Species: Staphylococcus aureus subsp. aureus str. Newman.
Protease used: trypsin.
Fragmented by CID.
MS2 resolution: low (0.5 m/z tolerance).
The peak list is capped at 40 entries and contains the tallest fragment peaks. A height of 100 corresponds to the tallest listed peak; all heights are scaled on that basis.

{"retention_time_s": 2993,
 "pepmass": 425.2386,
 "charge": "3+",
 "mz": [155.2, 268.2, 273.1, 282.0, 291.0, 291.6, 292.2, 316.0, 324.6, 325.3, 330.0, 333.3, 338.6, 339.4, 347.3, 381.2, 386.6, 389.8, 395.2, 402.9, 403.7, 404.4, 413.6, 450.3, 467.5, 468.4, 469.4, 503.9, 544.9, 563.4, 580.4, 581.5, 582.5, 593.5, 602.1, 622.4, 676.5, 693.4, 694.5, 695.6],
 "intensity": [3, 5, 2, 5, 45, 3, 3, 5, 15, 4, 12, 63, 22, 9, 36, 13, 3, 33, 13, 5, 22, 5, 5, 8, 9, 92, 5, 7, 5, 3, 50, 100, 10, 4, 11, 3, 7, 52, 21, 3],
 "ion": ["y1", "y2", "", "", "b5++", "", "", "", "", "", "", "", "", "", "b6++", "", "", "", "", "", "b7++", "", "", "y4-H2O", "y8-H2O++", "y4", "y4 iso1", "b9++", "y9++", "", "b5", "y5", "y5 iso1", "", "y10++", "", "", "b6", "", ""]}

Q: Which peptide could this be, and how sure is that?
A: ANHEQIIEAIK[+8.0142]
Probability: 0.99